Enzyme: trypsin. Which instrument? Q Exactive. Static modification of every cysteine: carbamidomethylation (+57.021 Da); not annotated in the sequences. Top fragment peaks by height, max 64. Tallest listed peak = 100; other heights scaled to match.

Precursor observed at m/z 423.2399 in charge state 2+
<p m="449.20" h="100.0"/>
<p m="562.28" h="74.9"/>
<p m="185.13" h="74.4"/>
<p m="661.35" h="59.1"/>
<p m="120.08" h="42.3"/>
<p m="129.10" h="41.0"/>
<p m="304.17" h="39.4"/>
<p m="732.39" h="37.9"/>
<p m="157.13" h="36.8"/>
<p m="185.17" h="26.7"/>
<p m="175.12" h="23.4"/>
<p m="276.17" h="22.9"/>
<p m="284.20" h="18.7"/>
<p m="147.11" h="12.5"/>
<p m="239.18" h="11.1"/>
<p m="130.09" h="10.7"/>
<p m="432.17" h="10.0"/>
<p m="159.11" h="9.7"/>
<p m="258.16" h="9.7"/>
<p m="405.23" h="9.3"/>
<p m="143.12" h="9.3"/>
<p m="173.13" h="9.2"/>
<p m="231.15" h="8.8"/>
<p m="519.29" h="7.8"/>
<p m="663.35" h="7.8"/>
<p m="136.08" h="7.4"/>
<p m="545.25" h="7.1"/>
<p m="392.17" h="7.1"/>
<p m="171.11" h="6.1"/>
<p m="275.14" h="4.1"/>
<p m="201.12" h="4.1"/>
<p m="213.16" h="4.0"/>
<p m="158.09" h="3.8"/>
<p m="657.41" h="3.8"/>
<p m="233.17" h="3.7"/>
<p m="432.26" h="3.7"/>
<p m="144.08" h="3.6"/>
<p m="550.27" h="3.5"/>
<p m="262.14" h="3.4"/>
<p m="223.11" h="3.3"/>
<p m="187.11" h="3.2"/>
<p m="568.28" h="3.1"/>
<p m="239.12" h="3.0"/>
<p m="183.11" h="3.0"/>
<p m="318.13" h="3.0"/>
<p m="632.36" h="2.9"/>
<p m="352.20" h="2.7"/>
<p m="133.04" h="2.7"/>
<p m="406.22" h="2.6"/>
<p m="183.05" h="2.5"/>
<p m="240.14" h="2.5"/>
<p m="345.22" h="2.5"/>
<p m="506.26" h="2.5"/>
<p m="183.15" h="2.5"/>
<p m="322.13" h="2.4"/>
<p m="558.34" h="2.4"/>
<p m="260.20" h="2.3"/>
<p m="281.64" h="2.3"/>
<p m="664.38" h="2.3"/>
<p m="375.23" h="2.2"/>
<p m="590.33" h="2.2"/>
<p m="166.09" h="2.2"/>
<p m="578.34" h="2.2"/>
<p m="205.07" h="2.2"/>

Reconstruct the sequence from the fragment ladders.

The precursor m/z of 423.2399 at charge 2+ translates to a neutral mass of 844.465 Da.

Here is the y series, read from the C-terminus and starting from water plus a proton (19.018):
y1 175.12: +156.10 = R
y3 392.17: +217.05 = a gap, perhaps C(+57.02) + G
y4 449.20: +57.03 = G
y5 562.28: +113.08 = L/I
y6 661.35: +99.07 = V
y7 732.39: +71.04 = A
What is left from the last y ion to MH+: 113.08 = L/I

b ladder, starting at 1.007 for a proton, read from the N-terminus:
b2 185.13: +184.12 = a gap, perhaps A + L/I
b3 284.20: +99.07 = V

Partial sequence: LAVLG{217.05}R. Any L could be I.

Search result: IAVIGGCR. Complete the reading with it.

The gap of 217.05 is GC[+57.0215], calculated 217.052.
Total: 844.459 Da calculated, 844.465 Da from the precursor.

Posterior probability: 99%
Fragment matches: 133.04 is C(cam) immonium; 143.12 is int. AV-CO; 157.13 is a(2)+; 158.09 is y(1)-NH3+; 171.11 is int. AV; 175.12 is y(1)+; 185.13 is b(2)+; 185.17 is int. VI-CO; 213.16 is int. VI; 281.64 is y(5)++; 284.20 is b(3)+; 318.13 is y(2)-NH3+; 392.17 is y(3)+; 432.17 is y(4)-NH3+; 449.20 is y(4)+; 545.25 is y(5)-NH3+; 562.28 is y(5)+; 661.35 is y(6)+; 732.39 is y(7)+